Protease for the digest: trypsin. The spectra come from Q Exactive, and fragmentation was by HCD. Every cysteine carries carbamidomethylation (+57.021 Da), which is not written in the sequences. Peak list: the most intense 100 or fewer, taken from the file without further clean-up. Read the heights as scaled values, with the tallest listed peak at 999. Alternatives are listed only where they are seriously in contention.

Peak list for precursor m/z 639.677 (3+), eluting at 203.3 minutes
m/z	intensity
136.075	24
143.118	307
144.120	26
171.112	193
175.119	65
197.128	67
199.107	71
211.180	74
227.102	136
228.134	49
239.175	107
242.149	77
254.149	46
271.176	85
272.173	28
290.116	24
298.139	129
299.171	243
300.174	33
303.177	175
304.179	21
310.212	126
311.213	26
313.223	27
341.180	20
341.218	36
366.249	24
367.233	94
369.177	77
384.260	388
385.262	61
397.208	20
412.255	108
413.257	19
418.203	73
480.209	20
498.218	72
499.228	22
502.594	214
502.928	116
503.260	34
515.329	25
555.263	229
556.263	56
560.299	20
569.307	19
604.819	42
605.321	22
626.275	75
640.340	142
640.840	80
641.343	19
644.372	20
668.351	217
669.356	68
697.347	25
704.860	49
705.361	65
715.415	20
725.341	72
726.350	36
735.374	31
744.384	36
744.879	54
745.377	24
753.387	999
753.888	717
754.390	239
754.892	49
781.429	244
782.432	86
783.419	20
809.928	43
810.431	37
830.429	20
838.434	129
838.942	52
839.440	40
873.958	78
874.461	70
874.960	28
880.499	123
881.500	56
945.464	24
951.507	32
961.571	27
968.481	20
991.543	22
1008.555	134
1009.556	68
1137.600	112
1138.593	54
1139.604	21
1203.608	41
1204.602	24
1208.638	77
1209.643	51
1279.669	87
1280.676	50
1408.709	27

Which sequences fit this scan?
GLAGLPEAAEQVLIHDGAR
Conf.: confident
Other contenders: none close

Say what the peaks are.
mz,ion
753.387,y14^2
753.888,y14^2 isotope
384.260,a5
143.118,a2
781.429,y7
299.171,b4
754.390,y14^2 2nd isotope
555.263,y5
668.351,y6
171.112,b2
303.177,y3
227.102,internal PE
1008.555,y9
838.434,y16^2
298.139,internal PEA
880.499,y8
1137.600,y10
412.255,b5
1279.669,y12
782.432,y7 isotope
271.176,a4
873.958,y17^2
242.149,b3
1208.638,y11
369.177,internal PEAA
626.275,internal PEAAEQ
418.203,y4
498.218,internal PEAAE
199.107,internal PE-CO
874.461,y17^2 isotope
669.356,y6 isotope
1009.556,y9 isotope
705.361,y13^2 isotope
175.119,y1
385.262,a5 isotope
881.500,y8 isotope
556.263,y5 isotope
744.879,y14-NH3^2
1138.593,y10 isotope
838.942,y16^2 isotope
1209.643,y11 isotope
1280.676,y12 isotope
754.892,y14^2 3rd isotope
704.860,y13^2
228.134,internal QV
809.928,y15^2
604.819,y11^2
839.440,y16^2 2nd isotope
810.431,y15^2 isotope
744.384,y14-H2O^2
341.218,internal QVL
300.174,b4 isotope
874.960,y17^2 2nd isotope
1408.709,y13
144.120,a2 isotope
745.377,y14-NH3^2 isotope
605.321,y11^2 isotope
1139.604,y10 2nd isotope
304.179,y3 isotope
397.208,internal GLPE
560.299,y10-H2O^2
569.307,y10^2
413.257,b5 isotope

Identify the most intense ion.
m/z 753.387 is y14^2: the last 14 residues (PEAAEQVLIHDGAR), charge 2+.

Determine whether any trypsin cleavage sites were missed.
The peptide contains none.

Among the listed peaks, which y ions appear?
y1, y3, y4, y5, y6, y7, y8, y9, y10, y11, y12, y13, y14, y15, y16 and y17.